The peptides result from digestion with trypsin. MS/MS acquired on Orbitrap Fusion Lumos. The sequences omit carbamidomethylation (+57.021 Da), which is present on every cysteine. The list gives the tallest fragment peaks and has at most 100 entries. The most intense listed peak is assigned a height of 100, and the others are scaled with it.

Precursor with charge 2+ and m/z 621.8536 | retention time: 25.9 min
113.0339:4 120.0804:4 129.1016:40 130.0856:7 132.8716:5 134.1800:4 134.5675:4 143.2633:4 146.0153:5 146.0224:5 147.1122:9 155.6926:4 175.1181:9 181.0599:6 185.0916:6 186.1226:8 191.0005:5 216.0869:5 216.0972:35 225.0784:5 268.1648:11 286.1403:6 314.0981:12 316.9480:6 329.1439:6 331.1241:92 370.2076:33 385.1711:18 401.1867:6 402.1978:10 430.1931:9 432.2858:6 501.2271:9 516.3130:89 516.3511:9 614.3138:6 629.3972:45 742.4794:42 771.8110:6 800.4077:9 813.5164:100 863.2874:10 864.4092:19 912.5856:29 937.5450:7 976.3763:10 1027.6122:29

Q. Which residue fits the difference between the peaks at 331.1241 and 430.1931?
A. Difference 99.0690, in line with valine (V) (residue mass 99.0684).

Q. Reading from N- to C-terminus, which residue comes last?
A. K (lysine).

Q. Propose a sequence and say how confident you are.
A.
1) TNDVAILPSGKK (0.99)

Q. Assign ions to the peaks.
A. 129.1016 = y1-H2O | 130.0856 = y1-NH3 | 147.1122 = y1 | 185.0916 = internal PS | 186.1226 = internal GK | 216.0972 = b2 | 286.1403 = internal DVA | 314.0981 = b3-NH3 | 329.1439 = internal NDV | 331.1241 = b3 | 370.2076 = internal PSGK | 402.1978 = a4 | 430.1931 = b4 | 501.2271 = b5 | 516.3130 = y5 | 614.3138 = b6 | 629.3972 = y6 | 742.4794 = y7 | 813.5164 = y8 | 912.5856 = y9 | 1027.6122 = y10

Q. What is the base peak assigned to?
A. Ion y8 is the peak at m/z 813.5164: the last 8 residues (AILPSGKK), charge 1+.

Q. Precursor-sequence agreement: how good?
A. From the calculated m/z, 621.8563, an error of -4.3 ppm follows.